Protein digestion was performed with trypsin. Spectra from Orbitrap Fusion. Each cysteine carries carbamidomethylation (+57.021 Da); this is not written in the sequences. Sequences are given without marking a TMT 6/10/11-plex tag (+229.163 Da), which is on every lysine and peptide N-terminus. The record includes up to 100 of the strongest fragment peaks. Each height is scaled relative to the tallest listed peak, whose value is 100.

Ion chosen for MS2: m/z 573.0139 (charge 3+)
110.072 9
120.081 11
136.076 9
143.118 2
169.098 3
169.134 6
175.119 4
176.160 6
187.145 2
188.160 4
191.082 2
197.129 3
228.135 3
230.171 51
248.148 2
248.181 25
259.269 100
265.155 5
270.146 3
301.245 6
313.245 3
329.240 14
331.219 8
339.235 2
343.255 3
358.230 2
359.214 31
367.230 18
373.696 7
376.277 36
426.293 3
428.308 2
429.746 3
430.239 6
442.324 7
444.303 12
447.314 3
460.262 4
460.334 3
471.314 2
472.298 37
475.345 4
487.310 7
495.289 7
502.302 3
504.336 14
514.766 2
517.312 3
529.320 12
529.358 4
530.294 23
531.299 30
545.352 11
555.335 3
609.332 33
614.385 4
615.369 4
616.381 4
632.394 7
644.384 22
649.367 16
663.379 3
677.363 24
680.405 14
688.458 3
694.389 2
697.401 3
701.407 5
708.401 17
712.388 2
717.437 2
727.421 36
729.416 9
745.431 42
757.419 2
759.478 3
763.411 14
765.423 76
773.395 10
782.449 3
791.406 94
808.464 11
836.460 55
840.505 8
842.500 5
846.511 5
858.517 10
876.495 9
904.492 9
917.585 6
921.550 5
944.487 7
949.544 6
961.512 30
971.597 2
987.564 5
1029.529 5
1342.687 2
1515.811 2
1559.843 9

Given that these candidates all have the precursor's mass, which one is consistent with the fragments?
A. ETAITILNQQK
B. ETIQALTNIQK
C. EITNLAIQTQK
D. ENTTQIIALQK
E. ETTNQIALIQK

Option A. Matches (b and y ions) = 10 for A, 5 for B, 6 for C, 4 for D and 4 for E.

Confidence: 0.99
Peak annotations: 376.277 y(1), 504.336 y(2), 632.394 y(3), 359.214 b(1), 460.262 b(2), 531.299 b(3), 644.384 b(4), 745.431 b(5), 858.517 b(6), 971.597 b(7), 487.310 y(2)-17, 614.385 y(3)-18, 615.369 y(3)-17, 729.416 y(4)-17, 842.500 y(5)-17, 727.421 b(5)-18, 840.505 b(6)-18, 331.219 a(1), 717.437 a(5), 230.171 cleaved tag